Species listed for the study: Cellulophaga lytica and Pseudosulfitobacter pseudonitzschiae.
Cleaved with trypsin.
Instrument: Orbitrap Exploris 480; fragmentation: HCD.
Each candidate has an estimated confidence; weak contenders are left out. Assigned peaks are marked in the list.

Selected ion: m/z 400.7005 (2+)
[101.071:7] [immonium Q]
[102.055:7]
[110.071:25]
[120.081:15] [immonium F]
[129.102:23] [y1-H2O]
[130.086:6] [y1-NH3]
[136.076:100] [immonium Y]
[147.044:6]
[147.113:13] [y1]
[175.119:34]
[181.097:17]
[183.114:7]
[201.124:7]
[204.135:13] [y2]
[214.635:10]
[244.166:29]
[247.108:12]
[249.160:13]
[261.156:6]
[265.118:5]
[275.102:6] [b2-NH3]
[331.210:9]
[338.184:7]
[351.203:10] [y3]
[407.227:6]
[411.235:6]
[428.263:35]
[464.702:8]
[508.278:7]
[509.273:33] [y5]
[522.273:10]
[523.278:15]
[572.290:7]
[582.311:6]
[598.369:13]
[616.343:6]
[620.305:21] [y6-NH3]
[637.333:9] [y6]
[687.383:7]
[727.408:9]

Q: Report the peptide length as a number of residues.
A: Length: 7 residues.

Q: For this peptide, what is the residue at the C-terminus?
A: It is lysine (K).

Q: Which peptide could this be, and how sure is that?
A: YQSAFGK
ID confidence: near certain, 99%
Another precursor seems to contribute: LQGHPTTHEGLPGVR/4 at m/z 400.47, with y1 175.119, y3 331.210, y4 428.263, y6 598.369, y7 727.408